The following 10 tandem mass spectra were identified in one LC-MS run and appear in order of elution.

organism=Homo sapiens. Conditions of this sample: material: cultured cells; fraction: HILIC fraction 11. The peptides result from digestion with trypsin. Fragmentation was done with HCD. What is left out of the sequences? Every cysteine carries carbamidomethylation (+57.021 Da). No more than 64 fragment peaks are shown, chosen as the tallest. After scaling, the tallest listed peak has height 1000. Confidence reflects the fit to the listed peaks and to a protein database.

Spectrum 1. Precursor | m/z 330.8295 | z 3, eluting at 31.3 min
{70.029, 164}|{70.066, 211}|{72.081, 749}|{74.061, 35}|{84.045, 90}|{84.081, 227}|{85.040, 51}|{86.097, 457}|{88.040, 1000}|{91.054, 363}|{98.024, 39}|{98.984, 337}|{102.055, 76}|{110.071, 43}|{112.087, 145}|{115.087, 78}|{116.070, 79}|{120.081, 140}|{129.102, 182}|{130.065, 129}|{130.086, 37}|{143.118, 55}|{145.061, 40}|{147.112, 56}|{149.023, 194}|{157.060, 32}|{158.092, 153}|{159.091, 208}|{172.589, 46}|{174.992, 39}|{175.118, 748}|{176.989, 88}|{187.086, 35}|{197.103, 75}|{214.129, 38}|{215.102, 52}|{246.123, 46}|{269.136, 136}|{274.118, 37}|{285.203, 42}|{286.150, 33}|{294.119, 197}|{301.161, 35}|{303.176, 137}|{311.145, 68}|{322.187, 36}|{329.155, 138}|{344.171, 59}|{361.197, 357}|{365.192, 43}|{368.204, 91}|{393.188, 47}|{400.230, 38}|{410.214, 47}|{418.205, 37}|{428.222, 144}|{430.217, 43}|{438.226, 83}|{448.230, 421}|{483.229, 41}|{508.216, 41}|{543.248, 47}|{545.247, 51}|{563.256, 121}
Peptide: DGRVDSWR
Assignment confidence: very strong, 99%
Lower-ranked matches: nothing close
Monoisotopic mass: 989.4679 Da; Share of listed intensity explained: 54%; From protein: DnaJ homolog subfamily C member 8 (DNAJC8, O75937); Position in protein: 217-224; Protein's organism: Homo sapiens; Residues the ladder does not order: G2-R3
Fragment ions:
72.081,imm(V)
88.040,a1
112.087,imm(R-NH3)
145.061,a2
158.092,y1-NH3
159.091,imm(W)
172.589,y2-NH3^2
175.118,y1
214.129,int. GR
215.102,int. VD
246.123,int. SW-CO
274.118,int. SW
301.161,a3
311.145,b3-H2O
329.155,b3
344.171,y2-NH3
361.197,y2
400.230,a4
410.214,b4-H2O
428.222,b4
430.217,y3-H2O
438.226,y7^2
448.230,y3
543.248,b5
545.247,y4-H2O
563.256,y4

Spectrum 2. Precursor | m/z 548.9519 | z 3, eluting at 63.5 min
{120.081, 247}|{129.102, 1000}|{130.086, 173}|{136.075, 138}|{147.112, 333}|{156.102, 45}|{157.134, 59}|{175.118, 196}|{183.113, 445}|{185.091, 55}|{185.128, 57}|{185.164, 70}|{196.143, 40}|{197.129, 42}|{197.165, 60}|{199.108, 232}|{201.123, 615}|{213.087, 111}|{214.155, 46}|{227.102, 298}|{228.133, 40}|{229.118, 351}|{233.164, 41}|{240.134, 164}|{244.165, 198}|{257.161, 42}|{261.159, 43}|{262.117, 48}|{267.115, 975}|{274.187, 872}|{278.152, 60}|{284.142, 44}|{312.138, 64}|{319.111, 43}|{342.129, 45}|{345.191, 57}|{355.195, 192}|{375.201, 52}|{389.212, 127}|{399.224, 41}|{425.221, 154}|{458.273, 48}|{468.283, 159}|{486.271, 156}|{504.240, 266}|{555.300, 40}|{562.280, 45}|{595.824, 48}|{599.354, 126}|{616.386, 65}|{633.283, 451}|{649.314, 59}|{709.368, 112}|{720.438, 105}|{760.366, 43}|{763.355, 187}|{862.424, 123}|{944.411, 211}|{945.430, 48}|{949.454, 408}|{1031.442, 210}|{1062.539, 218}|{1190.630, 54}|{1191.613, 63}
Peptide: IDPEKLSVNSHFMK
Assignment confidence: very strong, 99%
Lower-ranked matches: nothing close
Monoisotopic mass: 1643.8341 Da; Share of listed intensity explained: 40%; From protein: Acyl carrier protein, mitochondrial (NDUFAB1, O14561); Position in protein: 93-106; Protein's organism: Homo sapiens; Residues the ladder does not order: I1-D2, P3-E4
Fragment ions:
120.081,imm(F)
129.102,y1-H2O
130.086,y1-NH3
147.112,y1
201.123,a2
229.118,b2
278.152,y2
342.129,int. DPE
355.195,int. PEK
425.221,y3
468.283,int. PEKL
562.280,y4
595.824,y10^2
649.314,y5
763.355,y6
862.424,y7
949.454,y8
1062.539,y9
1190.630,y10

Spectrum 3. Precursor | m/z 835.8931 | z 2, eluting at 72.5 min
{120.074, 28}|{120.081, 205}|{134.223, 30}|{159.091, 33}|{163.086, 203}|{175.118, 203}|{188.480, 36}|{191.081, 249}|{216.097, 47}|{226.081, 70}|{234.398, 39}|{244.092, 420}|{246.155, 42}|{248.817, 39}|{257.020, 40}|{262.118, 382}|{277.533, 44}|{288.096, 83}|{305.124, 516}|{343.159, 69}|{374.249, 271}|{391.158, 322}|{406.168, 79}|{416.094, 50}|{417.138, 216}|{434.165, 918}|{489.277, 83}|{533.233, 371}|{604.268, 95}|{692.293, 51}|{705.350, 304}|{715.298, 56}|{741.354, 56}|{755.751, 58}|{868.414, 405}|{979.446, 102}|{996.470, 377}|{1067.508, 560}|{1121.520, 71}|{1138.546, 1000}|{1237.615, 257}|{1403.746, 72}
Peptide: (+43.01)-FNEVAAQYSEDKAR
Assignment confidence: very strong, 99%
Lower-ranked matches: nothing close
Monoisotopic mass: 1669.7696 Da; Share of listed intensity explained: 84%; From protein: Peptidyl-prolyl cis-trans isomerase NIMA-interacting 4 (PIN4, Q9Y237); Position in protein: 64-77; Protein's organism: Homo sapiens; Residues the ladder does not order: S9-E10
Fragment ions:
120.081,imm(F)
163.086,a1
175.118,y1
191.081,b1
216.097,int. NE-CO
226.081,int. NE-H2O
244.092,int. NE
246.155,y2
288.096,b2-NH3
305.124,b2
343.159,int. NEV
374.249,y3
406.168,a3
417.138,b3-NH3
434.165,b3
489.277,y4
533.233,b4
604.268,b5
705.350,y6
868.414,y7
979.446,y8-NH3
996.470,y8
1067.508,y9
1121.520,y10-NH3
1138.546,y10
1237.615,y11

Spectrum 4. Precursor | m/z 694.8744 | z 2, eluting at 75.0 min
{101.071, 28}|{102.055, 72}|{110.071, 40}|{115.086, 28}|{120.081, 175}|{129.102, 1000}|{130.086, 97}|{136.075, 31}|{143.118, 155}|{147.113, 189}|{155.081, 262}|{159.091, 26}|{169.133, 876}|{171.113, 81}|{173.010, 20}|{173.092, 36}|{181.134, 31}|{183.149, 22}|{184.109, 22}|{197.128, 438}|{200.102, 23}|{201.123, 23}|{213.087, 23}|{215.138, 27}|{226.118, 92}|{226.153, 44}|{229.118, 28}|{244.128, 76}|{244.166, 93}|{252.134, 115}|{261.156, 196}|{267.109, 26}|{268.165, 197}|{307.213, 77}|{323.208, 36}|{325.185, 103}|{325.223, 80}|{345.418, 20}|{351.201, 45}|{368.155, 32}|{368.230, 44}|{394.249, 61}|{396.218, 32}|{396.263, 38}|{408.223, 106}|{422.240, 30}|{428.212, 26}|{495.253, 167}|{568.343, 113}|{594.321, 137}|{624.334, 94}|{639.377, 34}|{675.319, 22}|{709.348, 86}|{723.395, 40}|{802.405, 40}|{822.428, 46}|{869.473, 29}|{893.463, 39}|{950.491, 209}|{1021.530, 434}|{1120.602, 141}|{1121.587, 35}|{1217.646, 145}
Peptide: (+43.01)-KPVAGALDVSFNK
Assignment confidence: strong, 90%
Lower-ranked matches: nothing close
Monoisotopic mass: 1387.7460 Da; Share of listed intensity explained: 53%; From protein: COP9 signalosome complex subunit 8 (COPS8, Q99627); Position in protein: 166-178; Protein's organism: Homo sapiens; Residues the ladder does not order: none
Fragment ions:
120.081,imm(F)
129.102,y1-H2O
130.086,y1-NH3
147.113,y1
200.102,int. AGA
244.128,y2-NH3
252.134,b2-NH3
261.156,y2
268.165,int. PVA
325.185,int. PVAG
351.201,b3-NH3
368.230,b3
408.223,y3
422.240,b4-NH3
495.253,y4
594.321,y5
709.348,y6
822.428,y7
893.463,y8
950.491,y9
1021.530,y10
1120.602,y11
1217.646,y12

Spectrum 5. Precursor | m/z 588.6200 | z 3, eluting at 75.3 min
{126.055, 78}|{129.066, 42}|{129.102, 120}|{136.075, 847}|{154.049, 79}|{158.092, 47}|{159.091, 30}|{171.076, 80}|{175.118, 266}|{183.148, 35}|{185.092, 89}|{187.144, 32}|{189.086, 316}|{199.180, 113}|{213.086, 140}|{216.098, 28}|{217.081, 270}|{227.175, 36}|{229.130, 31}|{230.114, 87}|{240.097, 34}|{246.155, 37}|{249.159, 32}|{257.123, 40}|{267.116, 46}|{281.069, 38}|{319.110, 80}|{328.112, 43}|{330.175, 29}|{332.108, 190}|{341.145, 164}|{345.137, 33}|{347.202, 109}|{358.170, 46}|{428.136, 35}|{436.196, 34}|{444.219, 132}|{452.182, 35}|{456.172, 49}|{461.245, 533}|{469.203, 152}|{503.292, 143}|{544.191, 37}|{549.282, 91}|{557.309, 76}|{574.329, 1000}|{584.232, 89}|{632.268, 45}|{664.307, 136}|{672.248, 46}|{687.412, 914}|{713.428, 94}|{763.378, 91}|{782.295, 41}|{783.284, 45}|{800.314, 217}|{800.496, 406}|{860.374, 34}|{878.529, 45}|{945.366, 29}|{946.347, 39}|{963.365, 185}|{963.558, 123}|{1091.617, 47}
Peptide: SEDPDQQYLILNTAR via the M+1 peak
Assignment confidence: strong, 90%
Lower-ranked matches: nothing close
Monoisotopic mass: 1761.8533 Da; Share of listed intensity explained: 76%; From protein: Vacuolar protein sorting-associated protein 35 (VPS35, Q96QK1); Position in protein: 500-514; Protein's organism: Homo sapiens; Residues the ladder does not order: S1-E2, P4-D5
Fragment ions:
136.075,imm(Y)
158.092,y1-NH3
175.118,y1
185.092,int. DP-CO
189.086,a2
199.180,int. LI-CO
213.086,int. DP
216.098,int. NT
217.081,b2
227.175,int. LI
229.130,y2-NH3
246.155,y2
257.123,int. QQ
328.112,int. DPD
330.175,y3-NH3
332.108,b3
341.145,int. PDQ
347.202,y3
444.219,y4-NH3
456.172,int. DPDQ
461.245,y4
469.203,int. PDQQ
544.191,b5
574.329,y5
632.268,int. PDQQY
672.248,b6
687.412,y6
782.295,b7-H2O
800.496,y7
946.347,b8-NH3
963.365,b8
963.558,y8
1091.617,y9

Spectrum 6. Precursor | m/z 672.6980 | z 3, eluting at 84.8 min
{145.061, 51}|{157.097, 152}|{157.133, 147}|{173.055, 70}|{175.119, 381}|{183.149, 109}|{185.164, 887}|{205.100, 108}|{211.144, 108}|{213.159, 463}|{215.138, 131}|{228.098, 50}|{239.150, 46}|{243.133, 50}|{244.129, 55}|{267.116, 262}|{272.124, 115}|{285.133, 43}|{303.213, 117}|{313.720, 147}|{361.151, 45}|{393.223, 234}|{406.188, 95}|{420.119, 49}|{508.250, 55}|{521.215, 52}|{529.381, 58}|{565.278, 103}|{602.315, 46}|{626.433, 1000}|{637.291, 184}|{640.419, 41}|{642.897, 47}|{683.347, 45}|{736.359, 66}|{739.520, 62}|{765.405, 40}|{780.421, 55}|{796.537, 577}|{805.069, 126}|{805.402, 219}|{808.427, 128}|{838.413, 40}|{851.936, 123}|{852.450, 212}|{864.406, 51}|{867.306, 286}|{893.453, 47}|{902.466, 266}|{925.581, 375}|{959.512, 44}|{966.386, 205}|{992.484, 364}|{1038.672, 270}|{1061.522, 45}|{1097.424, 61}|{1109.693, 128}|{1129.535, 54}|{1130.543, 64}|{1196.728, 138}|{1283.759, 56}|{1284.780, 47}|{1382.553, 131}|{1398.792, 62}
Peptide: VLTSGCDSSALEGLPLIKR
Assignment confidence: very strong, 99%
Lower-ranked matches: nothing close
Monoisotopic mass: 2015.0721 Da; Share of listed intensity explained: 58%; From protein: Copper homeostasis protein cutC homolog (CUTC, Q9NTM9); Position in protein: 169-187; Protein's organism: Homo sapiens; Residues the ladder does not order: V1-L2, G5-C6
Fragment ions:
145.061,int. SG
175.119,y1
183.149,int. LP-CO
185.164,a2
211.144,int. LP
213.159,b2
215.138,int. LT
243.133,int. LE
303.213,y2
313.720,y5^2
420.119,int. SGCD
529.381,y4
626.433,y5
739.520,y6
796.537,y7
808.427,y15^2
851.936,y16^2
893.453,y17-H2O^2
902.466,y17^2
925.581,y8
1038.672,y9
1109.693,y10
1196.728,y11
1283.759,y12
1398.792,y13

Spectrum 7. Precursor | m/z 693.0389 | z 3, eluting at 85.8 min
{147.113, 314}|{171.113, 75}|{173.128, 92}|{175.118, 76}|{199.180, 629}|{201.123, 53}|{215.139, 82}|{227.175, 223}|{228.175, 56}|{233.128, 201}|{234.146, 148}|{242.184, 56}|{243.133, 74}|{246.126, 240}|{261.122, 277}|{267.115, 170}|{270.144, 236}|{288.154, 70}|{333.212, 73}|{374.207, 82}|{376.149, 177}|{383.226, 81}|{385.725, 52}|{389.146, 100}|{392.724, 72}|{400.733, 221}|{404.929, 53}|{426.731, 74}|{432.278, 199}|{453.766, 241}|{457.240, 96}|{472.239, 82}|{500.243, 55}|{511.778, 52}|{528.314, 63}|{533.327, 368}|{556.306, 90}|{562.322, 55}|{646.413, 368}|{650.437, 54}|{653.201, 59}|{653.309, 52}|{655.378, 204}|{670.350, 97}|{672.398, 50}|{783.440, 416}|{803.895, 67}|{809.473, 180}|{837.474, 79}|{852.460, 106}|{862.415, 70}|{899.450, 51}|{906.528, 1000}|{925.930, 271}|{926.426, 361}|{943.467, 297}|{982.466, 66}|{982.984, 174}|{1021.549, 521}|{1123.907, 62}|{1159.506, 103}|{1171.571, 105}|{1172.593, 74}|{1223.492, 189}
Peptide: IGLKDAGQCIDPYITVSVK
Assignment confidence: very strong, 99%
Lower-ranked matches: nothing close
Monoisotopic mass: 2076.0925 Da; Share of listed intensity explained: 60%; From protein: Axin interactor, dorsalization-associated protein (AIDA, Q96BJ3); Position in protein: 176-194; Protein's organism: Homo sapiens; Residues the ladder does not order: I1-G2, L3-G7, S17-V18
Fragment ions:
147.113,y1
171.113,b2
173.128,int. TV-CO
201.123,int. TV
215.139,int. IT
233.128,int. PY-CO
242.184,int. LK
261.122,int. PY
270.144,int. TVS-H2O
288.154,int. TVS
333.212,y3
374.207,int. PYI
376.149,int. DPY
389.146,int. CID
432.278,y4
453.766,y8^2
472.239,b9^2
533.327,y5
646.413,y6
655.378,b7
783.440,b8
809.473,y7
906.528,y8
926.426,b9-NH3
943.467,b9
1021.549,y9
1171.571,b11

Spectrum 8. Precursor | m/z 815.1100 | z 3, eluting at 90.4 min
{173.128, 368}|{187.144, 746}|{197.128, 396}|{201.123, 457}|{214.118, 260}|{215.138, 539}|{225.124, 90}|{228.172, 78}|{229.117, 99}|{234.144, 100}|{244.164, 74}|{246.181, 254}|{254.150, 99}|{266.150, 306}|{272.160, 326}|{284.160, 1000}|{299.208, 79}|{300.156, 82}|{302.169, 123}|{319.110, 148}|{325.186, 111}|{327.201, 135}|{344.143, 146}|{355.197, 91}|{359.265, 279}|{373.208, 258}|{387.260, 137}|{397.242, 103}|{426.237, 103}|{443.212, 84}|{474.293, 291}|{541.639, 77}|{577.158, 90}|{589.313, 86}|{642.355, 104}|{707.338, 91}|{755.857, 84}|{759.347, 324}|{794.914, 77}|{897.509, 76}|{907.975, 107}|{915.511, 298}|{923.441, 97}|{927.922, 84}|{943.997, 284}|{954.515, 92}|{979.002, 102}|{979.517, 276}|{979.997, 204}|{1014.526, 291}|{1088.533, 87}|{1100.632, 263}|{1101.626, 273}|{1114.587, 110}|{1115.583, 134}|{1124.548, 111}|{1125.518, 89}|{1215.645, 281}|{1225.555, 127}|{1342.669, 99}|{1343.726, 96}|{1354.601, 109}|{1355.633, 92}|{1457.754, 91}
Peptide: LTSLAAALDENKDGKVNIDDLVK via the M+1 peak
Assignment confidence: strong, 90%
Lower-ranked matches: nothing close
Monoisotopic mass: 2441.3013 Da; Share of listed intensity explained: 67%; From protein: Mitochondrial proton/calcium exchanger protein (LETM1, O95202); Position in protein: 668-690; Protein's organism: Homo sapiens; Residues the ladder does not order: L1-T2, L8-N11, G14-K15, V16-I18, V22-K23
Fragment ions:
173.128,int. SL-CO
187.144,a2
197.128,b2-H2O
201.123,int. SL
214.118,int. VN
215.138,b2
228.172,y2-H2O
229.117,int. LD
246.181,y2
254.150,int. SLA-H2O
272.160,int. SLA
284.160,b3-H2O
300.156,int. ALD
302.169,b3
327.201,int. VNI
344.143,int. IDD
359.265,y3
373.208,int. TSLA
397.242,b4-H2O
443.212,int. DDLV
474.293,y4
589.313,y5
897.509,y8-H2O
907.975,y16^2
915.511,y8
979.002,y18^2
1014.526,y19^2
1100.632,y10
1101.626,y10 13C
1114.587,y21^2
1215.645,y11
1342.669,b13
1343.726,y12

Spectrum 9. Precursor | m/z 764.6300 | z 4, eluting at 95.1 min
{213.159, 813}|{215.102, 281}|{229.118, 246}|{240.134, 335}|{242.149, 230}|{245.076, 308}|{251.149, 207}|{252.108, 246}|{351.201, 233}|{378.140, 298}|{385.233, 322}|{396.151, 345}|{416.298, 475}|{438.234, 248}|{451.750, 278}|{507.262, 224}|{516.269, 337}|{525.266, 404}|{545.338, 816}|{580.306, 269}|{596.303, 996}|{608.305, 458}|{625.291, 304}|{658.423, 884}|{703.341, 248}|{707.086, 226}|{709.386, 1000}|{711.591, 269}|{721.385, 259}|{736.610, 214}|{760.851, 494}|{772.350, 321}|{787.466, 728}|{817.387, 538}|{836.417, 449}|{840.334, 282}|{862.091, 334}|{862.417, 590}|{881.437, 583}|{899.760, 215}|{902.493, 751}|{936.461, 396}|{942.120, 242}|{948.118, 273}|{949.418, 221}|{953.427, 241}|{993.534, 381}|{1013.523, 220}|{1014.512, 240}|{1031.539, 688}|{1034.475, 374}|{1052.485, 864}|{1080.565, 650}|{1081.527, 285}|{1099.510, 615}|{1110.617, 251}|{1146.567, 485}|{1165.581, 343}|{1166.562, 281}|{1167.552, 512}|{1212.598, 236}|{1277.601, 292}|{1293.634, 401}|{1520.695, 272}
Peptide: LVEEHLDSEIQKLDQMDEDELERLK via the M+1 peak
Assignment confidence: strong, 90%
Lower-ranked matches: nothing close
Monoisotopic mass: 3053.4863 Da; Share of listed intensity explained: 65%; From protein: Thioredoxin domain-containing protein 9 (TXNDC9, O14530); Position in protein: 24-48; Protein's organism: Homo sapiens; Residues the ladder does not order: L1-V2, S8-E9, R23-K25
Fragment ions:
213.159,b2
229.118,int. VE
242.149,int. IQ
245.076,int. DE
251.149,int. HL
378.140,int. EEH-H2O
385.233,y6-H2O^2
396.151,int. EEH
416.298,y3
451.750,y7^2
507.262,y8-H2O^2
516.269,y8^2
545.338,y4
580.306,a5
608.305,b5
658.423,y5
703.341,y11^2
721.385,b6
760.851,y12^2
787.466,y6
817.387,y13^2
836.417,b7
862.091,y21^3
862.417,y21^3 13C
881.437,y14^2
902.493,y7
936.461,y15-H2O^2
948.118,y23^3
1013.523,y8-H2O
1014.512,y8-NH3
1031.539,y8
1034.475,b9-H2O
1052.485,b9
1146.567,y9
1165.581,b10
1167.552,y19^2
1277.601,y10
1293.634,b11
1520.695,y12

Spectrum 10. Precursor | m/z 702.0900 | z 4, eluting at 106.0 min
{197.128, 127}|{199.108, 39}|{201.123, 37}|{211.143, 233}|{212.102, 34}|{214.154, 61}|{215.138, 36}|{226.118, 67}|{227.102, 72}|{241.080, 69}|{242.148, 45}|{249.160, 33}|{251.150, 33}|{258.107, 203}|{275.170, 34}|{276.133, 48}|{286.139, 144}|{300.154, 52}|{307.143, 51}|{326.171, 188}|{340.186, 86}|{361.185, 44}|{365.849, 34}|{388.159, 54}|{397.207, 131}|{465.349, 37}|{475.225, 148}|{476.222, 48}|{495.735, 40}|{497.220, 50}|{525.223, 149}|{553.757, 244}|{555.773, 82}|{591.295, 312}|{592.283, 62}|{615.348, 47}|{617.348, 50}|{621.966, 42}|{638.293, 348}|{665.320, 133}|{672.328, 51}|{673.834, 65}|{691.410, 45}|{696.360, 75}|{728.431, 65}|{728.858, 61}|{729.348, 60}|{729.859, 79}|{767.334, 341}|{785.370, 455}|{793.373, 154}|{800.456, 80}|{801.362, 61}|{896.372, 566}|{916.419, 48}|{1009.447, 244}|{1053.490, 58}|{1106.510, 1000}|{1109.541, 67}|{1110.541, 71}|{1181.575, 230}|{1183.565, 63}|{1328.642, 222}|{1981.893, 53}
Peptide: SYHHLFPLDAFQEIPLEEYNGER via the M+1 peak
Assignment confidence: strong, 90%
Lower-ranked matches: nothing close
Monoisotopic mass: 2803.3242 Da; Share of listed intensity explained: 73%; Residues the ladder does not order: S1-H3, P7-D9, E18-Y19, G21-R23
Fragment ions:
211.143,int. PL
251.150,int. HL
258.107,int. QE
276.133,int. FQ
300.154,int. LDA
326.171,int. PLD
340.186,int. EIP
361.185,y3
388.159,b3
397.207,int. PLDA
475.225,y4
525.223,b4
553.757,y9^2
555.773,b9^2
591.295,b10^2
638.293,b5
728.858,b12^2
729.859,y12-H2O^2
767.334,y6
785.370,b6
793.373,b13^2
896.372,y7
1009.447,y8
1106.510,y9
1110.541,b9
1181.575,b10
1328.642,b11